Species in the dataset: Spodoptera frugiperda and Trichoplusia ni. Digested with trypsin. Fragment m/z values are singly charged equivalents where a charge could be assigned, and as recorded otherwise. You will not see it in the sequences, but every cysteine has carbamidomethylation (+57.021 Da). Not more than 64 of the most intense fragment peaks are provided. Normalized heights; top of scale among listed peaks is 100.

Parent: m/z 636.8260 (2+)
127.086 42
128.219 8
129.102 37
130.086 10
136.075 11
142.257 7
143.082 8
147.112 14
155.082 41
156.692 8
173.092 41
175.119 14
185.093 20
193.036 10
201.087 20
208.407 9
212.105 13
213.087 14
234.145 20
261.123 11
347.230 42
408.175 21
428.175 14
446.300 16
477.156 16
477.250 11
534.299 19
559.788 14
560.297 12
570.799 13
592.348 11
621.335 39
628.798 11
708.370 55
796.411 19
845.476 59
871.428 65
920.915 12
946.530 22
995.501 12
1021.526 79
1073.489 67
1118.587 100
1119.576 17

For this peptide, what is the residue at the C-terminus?
K (lysine).

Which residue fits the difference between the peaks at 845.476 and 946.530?
The spacing of 101.054 matches threonine (T), whose residue mass is 101.048.

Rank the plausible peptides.
DPNTGQDVVLSK (secure)

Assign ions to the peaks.
129.10: y1-H2O; 130.09: y1-NH3; 147.11: y1; 185.09: a2; 213.09: b2; 234.15: y2; 347.23: y3; 428.18: b4; 446.30: y4; 570.80: y11-NH3²⁺; 845.48: y8; 946.53: y9

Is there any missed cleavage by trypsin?
Zero missed sites.

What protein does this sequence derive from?
Ribosome biogenesis protein BOP1 homolog (LOC113506586, A0A7E5WWI9, Trichoplusia ni), residues 253 to 264.

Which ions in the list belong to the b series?
b2 and b4.

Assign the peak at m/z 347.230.
mz=347.230; ion=y3; description=the last 3 residues (LSK), charge 1+